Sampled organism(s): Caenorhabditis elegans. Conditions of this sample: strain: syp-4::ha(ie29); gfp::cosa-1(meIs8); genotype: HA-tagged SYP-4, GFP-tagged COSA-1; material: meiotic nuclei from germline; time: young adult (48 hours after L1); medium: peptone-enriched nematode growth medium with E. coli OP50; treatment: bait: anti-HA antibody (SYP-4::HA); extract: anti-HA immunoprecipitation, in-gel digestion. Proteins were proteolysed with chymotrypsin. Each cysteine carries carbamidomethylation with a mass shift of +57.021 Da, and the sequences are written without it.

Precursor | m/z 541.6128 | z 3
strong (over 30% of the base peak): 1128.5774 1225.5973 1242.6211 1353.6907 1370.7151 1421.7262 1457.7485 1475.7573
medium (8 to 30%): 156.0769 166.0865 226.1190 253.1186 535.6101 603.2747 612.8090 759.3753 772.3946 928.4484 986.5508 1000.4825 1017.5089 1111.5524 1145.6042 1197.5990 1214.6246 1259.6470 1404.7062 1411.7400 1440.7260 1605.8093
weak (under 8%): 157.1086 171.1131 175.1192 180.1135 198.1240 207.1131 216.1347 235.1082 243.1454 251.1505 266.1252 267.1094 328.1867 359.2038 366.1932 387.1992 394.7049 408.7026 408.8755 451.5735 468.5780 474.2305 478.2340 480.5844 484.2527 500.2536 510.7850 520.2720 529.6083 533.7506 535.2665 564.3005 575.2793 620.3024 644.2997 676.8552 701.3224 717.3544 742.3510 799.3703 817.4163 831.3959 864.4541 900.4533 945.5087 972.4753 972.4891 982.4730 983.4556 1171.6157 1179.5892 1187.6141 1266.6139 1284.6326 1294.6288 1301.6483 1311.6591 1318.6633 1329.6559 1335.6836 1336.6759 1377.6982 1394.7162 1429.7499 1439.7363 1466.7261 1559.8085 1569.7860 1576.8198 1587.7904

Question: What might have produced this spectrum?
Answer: {"RTESERGPSKNKSF": "firm"}

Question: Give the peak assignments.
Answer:
- y1, 166.0865
- internal SK-18, 198.1240
- internal SK, 216.1347
- y2-18, 235.1082
- internal KN, 243.1454
- y2, 253.1186
- a3, 359.2038
- b3, 387.1992
- b7(2+), 408.7026
- b4, 474.2305
- y4-17, 478.2340
- y9(2+), 510.7850
- precursor-18(3+), 535.6101
- a5, 575.2793
- b5, 603.2747
- b11-18(2+), 612.8090
- b12-18(2+), 676.8552
- b6-17, 742.3510
- b6, 759.3753
- b7-17, 799.3703
- y8, 864.4541
- a9, 972.4891
- b9-18, 982.4730
- b9-17, 983.4556
- b9, 1000.4825
- b10-17, 1111.5524
- b10, 1128.5774
- a11, 1214.6246
- b11-17, 1225.5973
- b11, 1242.6211
- b12-17, 1353.6907
- b12, 1370.7151
- a13, 1429.7499
- b13-18, 1439.7363
- b13-17, 1440.7260
- b13, 1457.7485
- y13, 1466.7261

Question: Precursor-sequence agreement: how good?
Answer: The expected m/z is 541.6130, making the error -0.4 ppm.

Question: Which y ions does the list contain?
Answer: y1, y2, y8, y9 and y13.

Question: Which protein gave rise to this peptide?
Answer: Nop domain-containing protein (nol-58, O45012), residues 395 to 408.

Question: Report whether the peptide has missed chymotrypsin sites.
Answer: It has none.